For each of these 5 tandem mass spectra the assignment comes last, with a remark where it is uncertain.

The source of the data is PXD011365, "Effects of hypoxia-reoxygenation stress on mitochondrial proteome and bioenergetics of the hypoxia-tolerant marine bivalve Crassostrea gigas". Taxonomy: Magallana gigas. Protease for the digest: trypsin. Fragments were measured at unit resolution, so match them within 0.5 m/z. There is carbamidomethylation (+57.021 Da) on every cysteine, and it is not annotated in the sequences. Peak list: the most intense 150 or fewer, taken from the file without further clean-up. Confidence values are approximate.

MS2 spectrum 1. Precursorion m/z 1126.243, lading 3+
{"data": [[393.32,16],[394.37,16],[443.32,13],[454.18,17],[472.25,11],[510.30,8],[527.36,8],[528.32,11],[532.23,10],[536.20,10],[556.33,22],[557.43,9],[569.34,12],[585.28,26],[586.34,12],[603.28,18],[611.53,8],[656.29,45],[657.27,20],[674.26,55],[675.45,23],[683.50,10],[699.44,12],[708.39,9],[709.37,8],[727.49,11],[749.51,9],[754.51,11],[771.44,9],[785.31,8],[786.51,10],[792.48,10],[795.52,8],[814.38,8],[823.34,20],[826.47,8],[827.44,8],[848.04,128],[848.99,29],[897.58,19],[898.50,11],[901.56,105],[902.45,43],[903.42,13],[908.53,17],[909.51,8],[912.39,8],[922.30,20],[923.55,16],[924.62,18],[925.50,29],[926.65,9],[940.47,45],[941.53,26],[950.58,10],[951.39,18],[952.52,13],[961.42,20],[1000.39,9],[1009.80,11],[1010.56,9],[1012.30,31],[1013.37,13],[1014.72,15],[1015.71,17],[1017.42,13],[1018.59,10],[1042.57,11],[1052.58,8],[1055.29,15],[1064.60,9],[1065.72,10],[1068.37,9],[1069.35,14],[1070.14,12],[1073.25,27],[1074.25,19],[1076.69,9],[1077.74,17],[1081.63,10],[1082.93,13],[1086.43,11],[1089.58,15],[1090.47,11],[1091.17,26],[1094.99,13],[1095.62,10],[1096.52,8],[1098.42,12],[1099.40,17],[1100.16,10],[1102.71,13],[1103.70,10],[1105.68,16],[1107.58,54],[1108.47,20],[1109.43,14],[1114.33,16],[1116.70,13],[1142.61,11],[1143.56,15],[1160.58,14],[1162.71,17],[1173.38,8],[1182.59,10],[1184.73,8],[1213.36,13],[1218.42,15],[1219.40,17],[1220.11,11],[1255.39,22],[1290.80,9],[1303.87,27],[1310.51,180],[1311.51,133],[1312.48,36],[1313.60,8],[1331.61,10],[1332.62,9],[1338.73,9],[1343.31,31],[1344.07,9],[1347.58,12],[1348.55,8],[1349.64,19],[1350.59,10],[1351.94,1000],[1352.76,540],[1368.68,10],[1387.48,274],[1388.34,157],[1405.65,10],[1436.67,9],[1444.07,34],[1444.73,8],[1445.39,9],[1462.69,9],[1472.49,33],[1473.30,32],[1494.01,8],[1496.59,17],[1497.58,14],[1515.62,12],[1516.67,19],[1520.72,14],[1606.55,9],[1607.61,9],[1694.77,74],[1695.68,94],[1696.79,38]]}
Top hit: ESDTGLAPPALWDLAADKQTLQNEQ[Deamidated]PLQVAR (about even, 40%) / ESDTGLAPPALWDLAADKQTLQN[Deamidated]EQPLQVAR (about even, 40%)
Ion assignments, assuming the first: 585.28 (b6-H2O), 656.29 (b7-H2O), 657.27 (b7-H2O 13C), 674.26 (b7), 675.45 (b7 13C), 1255.39 (y22(2+)), 1303.87 (y23(2+)), 1343.31 (y24-H2O(2+)), 1351.94 (y24(2+)), 1387.48 (b26-H2O(2+) or y25(2+))

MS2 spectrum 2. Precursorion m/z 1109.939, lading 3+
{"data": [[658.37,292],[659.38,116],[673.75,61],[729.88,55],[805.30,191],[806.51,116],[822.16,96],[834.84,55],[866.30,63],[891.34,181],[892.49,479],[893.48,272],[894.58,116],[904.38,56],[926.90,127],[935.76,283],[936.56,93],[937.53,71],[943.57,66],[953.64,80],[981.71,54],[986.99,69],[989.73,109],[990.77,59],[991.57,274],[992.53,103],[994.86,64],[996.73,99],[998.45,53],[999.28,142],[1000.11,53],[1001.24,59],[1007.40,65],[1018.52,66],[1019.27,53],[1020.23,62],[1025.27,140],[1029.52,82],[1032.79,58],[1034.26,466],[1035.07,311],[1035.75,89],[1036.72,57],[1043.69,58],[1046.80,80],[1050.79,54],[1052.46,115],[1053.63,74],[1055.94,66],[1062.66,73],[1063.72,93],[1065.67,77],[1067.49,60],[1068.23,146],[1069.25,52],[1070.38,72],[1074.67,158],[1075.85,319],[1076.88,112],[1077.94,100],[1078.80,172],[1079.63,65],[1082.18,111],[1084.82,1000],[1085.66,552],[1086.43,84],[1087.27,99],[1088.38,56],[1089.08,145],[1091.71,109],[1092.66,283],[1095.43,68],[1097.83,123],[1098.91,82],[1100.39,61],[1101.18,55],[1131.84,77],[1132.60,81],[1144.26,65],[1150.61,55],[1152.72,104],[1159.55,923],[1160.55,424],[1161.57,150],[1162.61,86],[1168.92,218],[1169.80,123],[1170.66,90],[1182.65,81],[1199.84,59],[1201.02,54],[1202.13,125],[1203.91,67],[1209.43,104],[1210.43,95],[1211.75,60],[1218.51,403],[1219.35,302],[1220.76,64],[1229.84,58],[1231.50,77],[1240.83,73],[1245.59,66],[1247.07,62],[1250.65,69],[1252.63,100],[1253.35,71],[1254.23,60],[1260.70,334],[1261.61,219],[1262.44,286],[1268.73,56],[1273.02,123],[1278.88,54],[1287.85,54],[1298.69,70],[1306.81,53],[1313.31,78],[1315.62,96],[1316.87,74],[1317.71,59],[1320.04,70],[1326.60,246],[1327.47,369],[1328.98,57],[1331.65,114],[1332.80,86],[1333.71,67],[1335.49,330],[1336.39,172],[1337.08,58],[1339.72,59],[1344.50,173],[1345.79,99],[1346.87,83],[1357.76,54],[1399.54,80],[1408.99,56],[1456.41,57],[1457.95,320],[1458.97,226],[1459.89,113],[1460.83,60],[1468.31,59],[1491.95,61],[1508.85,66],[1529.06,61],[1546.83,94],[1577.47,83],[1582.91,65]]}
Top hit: IN[Deamidated]VPVIGGHSGVTIIPLLSQATPAVSFPQEER (less likely, 35%) / INVPVIGGHSGVTIIPLLSQATPAVSFPQEER isolated at M+1 (less likely, 20%) / INVPVIGGHSGVTIIPLLSQ[Deamidated]ATPAVSFPQEER (less likely, 5%)
Ion assignments, assuming the first: 658.37 (y5), 659.38 (y5 13C), 805.30 (y6), 892.49 (y7), 893.48 (y7 13C), 991.57 (y8), 992.53 (y8 13C), 999.28 (b20(2+)), 1034.26 (y30(3+)), 1062.66 (y9), 1159.55 (y10), 1160.55 (y10 13C), 1218.51 (b25(2+)), 1220.76 (y23(2+)), 1260.70 (y11), 1261.61 (y11 13C), 1262.44 (b26(2+)), 1331.65 (y12), 1332.80 (y12 13C), 1345.79 (b14), 1346.87 (b14 13C), 1546.83 (y14), 1577.47 (b31(2+))

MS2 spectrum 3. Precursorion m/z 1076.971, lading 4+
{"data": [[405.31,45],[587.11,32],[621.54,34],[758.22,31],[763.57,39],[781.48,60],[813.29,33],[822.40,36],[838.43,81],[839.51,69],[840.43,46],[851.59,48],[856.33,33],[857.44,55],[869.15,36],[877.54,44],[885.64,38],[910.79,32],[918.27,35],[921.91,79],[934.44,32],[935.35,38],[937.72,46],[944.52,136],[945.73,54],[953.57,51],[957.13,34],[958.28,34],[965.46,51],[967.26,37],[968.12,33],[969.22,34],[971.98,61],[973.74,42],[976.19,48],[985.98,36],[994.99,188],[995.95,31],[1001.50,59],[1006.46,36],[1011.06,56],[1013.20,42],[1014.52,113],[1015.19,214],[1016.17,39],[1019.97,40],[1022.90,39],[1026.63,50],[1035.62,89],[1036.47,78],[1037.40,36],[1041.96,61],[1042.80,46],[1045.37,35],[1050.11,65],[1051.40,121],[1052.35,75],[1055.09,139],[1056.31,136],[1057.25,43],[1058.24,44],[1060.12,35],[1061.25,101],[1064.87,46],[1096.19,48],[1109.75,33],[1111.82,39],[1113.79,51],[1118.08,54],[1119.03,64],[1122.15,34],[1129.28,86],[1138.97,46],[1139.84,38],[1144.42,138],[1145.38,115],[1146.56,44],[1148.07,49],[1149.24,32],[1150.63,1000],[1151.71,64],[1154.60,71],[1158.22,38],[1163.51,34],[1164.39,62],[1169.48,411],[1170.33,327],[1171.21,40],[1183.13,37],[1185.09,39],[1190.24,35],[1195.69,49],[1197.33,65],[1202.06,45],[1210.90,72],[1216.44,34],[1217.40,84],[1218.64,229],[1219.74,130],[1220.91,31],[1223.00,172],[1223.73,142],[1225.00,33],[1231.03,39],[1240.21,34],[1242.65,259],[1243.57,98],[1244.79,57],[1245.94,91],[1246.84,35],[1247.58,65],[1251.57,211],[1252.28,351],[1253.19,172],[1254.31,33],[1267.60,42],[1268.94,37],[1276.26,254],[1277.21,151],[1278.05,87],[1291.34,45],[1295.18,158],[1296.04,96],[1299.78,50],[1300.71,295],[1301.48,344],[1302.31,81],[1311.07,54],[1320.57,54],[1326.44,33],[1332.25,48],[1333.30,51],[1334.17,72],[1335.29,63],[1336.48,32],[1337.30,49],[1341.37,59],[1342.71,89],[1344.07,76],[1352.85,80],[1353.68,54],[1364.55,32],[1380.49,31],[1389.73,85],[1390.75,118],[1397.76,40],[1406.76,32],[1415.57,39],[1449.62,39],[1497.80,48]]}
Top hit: TFGVFSCGPPNM[Oxidation]TNNLDGACTNLNKQEGATFNHHFENF isolated at M+1 (more likely than not, 70%) / TFGVFSCGPPNM[Oxidation]TN[Deamidated]NLDGACTNLNKQEGATFNHHFENF (less likely, 15%) / TFGVFSCGPPNM[Oxidation]TNN[Deamidated]LDGACTNLNKQEGATFNHHFENF (less likely, 10%)
Ion assignments, assuming the first: 405.31 (b4), 838.43 (b8-H2O), 856.33 (b8), 944.52 (y7), 1129.28 (b21(2+)), 1150.63 (y30(3+)), 1169.48 (y31(3+)), 1218.64 (y21(2+)), 1251.57 (y33(3+)), 1276.26 (y22(2+)), 1320.57 (y11), 1389.73 (y24(2+)), 1449.62 (y12)

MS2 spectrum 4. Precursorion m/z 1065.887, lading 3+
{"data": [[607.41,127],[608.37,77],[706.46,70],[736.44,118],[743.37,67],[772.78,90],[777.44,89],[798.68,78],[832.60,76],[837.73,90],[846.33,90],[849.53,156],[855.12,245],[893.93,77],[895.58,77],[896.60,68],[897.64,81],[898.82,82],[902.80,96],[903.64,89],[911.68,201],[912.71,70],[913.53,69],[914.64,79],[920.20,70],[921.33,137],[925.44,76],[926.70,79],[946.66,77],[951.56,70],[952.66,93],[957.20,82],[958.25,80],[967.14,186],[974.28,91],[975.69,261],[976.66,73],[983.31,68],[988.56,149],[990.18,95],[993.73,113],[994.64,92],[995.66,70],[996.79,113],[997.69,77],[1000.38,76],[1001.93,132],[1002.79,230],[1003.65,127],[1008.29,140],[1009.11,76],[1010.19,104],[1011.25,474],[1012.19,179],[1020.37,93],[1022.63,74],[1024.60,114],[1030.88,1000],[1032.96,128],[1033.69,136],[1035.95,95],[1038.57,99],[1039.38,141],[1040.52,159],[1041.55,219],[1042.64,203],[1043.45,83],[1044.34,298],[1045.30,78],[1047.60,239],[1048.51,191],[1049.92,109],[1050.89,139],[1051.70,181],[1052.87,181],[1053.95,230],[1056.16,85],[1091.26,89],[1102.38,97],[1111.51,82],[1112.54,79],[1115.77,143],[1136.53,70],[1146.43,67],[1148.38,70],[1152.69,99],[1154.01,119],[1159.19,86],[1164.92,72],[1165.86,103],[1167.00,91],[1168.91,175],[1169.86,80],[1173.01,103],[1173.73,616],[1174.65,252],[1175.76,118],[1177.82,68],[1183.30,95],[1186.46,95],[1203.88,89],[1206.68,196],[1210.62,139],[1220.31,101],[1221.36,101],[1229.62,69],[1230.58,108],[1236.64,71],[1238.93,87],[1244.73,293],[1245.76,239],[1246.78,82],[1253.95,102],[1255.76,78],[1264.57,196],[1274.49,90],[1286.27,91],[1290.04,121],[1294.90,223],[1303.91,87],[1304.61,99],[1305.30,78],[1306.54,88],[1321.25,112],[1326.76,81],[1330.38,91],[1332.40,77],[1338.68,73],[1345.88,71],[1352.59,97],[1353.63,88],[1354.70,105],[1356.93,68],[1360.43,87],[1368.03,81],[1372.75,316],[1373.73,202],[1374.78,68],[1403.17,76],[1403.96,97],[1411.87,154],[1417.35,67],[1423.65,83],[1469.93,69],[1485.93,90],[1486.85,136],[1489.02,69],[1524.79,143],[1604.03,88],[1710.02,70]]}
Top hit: SSVSNLHVTGELENQLLQAN[Deamidated]PILEAFGNAK isolated at M+1 (about even, 60%) / SSVSNLHVTGELEN[Deamidated]QLLQANPILEAFGNAK isolated at M+1 (less likely, 15%) / SSVSNLHVTGELENQLLQANPILEAFGNAK isolated at M+2 (less likely, 10%)
Ion assignments, assuming the first: 607.41 (y6), 736.44 (y7), 798.68 (b15(2+)), 849.53 (y8), 855.12 (b16(2+)), 911.68 (b17(2+)), 925.44 (b9), 975.69 (b18(2+)), 1011.25 (b19(2+)), 1030.88 (y29-H2O(3+)), 1111.51 (b11), 1173.73 (b22(2+)), 1186.46 (y22(2+)), 1206.68 (b12-H2O), 1294.90 (b24(2+)), 1330.38 (b25(2+)), 1403.96 (b26(2+)), 1486.85 (y14), 1524.79 (b29(2+))

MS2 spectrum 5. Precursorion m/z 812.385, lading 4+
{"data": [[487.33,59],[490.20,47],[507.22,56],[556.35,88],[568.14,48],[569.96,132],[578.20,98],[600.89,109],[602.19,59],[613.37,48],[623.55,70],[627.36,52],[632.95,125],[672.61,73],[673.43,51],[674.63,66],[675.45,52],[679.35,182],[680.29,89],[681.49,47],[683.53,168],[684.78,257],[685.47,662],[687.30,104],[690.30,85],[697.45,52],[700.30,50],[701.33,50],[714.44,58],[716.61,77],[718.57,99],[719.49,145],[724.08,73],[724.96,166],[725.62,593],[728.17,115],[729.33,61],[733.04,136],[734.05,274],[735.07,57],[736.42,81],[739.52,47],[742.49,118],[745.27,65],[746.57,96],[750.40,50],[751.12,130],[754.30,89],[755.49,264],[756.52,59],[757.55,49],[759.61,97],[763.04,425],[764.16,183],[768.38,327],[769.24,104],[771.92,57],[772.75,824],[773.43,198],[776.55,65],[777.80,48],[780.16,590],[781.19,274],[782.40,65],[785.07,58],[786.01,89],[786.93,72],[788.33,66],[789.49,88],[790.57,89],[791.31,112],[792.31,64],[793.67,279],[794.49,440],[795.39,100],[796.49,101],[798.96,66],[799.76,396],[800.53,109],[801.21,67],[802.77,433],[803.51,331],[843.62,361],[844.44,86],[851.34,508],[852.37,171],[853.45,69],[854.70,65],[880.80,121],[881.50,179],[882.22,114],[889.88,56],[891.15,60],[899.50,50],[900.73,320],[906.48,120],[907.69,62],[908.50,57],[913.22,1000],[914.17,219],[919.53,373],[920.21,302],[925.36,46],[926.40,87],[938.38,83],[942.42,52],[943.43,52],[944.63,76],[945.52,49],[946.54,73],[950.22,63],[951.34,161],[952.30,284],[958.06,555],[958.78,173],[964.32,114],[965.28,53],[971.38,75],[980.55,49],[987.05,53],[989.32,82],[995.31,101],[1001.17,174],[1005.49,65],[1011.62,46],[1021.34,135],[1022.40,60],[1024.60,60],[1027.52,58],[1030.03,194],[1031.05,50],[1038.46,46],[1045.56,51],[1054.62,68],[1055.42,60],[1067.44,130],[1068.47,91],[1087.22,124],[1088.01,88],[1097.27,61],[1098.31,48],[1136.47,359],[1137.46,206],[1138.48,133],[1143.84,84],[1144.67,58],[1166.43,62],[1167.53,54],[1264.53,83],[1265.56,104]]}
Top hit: SASEDGGNNQINCVVNHPTLPVTITAHEDR isolated at M+1 (about even, 55%) / SASEDGGN[Deamidated]NQINCVVNHPTLPVTITAHEDR (less likely, 25%) / SASEDGGNN[Deamidated]QINCVVNHPTLPVTITAHEDR (less likely, 5%) / SASEDGGNNQIN[Deamidated]CVVNHPTLPVTITAHEDR (less likely, 5%)
Ion assignments, assuming the first: 490.20 (b5), 556.35 (y4), 627.36 (y5), 728.17 (y6), 729.33 (y6 13C), 763.04 (y20(3+)), 773.43 (b15(2+)), 843.62 (y22(3+)), 851.34 (y15(2+)), 900.73 (y16(2+) or y24(3+)), 919.53 (y25(3+)), 958.06 (y26(3+)), 1030.03 (y18(2+) or y28(3+)), 1087.22 (y19(2+)), 1143.84 (y20(2+) or b22-H2O(2+))